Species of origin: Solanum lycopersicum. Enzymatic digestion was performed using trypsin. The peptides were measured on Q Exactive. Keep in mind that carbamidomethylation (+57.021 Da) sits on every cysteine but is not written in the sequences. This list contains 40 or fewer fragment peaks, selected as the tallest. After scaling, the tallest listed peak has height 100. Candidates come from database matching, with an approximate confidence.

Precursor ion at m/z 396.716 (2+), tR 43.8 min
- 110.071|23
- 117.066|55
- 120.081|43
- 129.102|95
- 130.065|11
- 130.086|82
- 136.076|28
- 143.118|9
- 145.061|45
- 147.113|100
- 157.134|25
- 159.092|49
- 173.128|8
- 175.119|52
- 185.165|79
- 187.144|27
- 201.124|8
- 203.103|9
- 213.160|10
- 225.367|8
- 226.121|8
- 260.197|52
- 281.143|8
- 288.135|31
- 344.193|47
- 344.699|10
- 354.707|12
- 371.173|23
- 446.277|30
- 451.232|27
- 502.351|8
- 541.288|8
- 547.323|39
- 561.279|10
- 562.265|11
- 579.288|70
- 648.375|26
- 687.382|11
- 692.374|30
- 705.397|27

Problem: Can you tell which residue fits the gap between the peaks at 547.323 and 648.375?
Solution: A gap of 101.052 fits threonine (T), residue mass 101.048.

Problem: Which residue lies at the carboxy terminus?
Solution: K, lysine.

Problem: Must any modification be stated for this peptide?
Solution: No, there is none to report.

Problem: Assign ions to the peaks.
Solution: 117.066 a2+, 129.102 y1-H2O+, 130.086 y1-NH3+, 145.061 b2+, 147.113 y1+, 159.092 imm W, 203.103 internal TT, 260.197 y2+, 288.135 internal TW, 344.193 y6-H2O++, 446.277 y3+, 547.323 y4+, 648.375 y5+, 687.382 y6-H2O+, 705.397 y6+

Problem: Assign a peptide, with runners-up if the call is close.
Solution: SGTTWLK
Estimated confidence: 99%
Close rivals: none in contention

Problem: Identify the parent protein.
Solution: Sulfotransferase (LOC101259437, A0A3Q7H7V4), residues 80 to 86; it is shared, with other genes numbering 7.